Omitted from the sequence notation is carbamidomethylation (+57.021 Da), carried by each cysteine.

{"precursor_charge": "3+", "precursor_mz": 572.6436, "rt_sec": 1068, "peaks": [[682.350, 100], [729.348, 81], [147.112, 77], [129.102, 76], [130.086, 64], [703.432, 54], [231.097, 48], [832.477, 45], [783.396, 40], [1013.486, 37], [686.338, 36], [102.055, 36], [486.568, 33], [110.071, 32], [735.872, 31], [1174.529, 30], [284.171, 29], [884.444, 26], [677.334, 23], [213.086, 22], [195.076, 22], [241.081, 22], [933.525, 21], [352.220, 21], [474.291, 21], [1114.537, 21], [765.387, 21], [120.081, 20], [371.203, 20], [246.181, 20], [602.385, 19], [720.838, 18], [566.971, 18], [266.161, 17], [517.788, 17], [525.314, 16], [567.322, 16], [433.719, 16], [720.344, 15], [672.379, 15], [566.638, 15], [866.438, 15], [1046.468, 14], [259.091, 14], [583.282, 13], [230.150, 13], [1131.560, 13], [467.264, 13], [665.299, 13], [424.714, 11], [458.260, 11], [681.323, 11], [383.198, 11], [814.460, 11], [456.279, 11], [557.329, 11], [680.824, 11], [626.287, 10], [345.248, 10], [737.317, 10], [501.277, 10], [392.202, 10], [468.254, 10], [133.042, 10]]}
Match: VDRPVDTTETKEVVK
Posterior probability: 99%
Lower-ranked matches: none found
Mods: none | Calculated monoisotopic mass: 1714.9101 Da | Intensity explained: 69% | Bond coverage: 13 of 14 | Protein match: Titin (TTN, Q8WZ42) | Location: 1964-1978 | Residues whose order the peaks leave open: V1-D2
Annotation:
102.055: immonium E
129.102: y1-H2O
130.086: y1-NH3
147.112: y1
213.086: internal TE-H2O
230.150: internal TK
231.097: internal TE
246.181: y2
345.248: y3
352.220: y6++
371.203: b3
383.198: b7-H2O++
392.202: b7++
433.719: b8-H2O++
456.279: y4-H2O
458.260: y8-H2O++
467.264: y8++
468.254: b4
474.291: y4
501.277: y13+++
517.788: y9++
566.638: parent-H2O+++
566.971: parent-NH3+++
567.322: b5
602.385: y5
677.334: b12-H2O++
682.350: b6
686.338: b12++
703.432: y6
735.872: b13++
765.387: b7-H2O
783.396: b7
814.460: y7-H2O
832.477: y7
866.438: b8-H2O
884.444: b8
933.525: y8
1013.486: b9
1114.537: b10

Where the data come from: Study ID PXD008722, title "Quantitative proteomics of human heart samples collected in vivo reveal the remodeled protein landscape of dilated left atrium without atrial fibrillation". Sample source (organism): Homo sapiens. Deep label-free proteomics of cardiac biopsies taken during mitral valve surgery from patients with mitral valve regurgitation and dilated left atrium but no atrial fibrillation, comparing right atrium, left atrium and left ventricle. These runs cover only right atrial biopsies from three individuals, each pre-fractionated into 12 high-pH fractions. The protease here was trypsin. The spectra come from Q Exactive, and fragmentation was by HCD.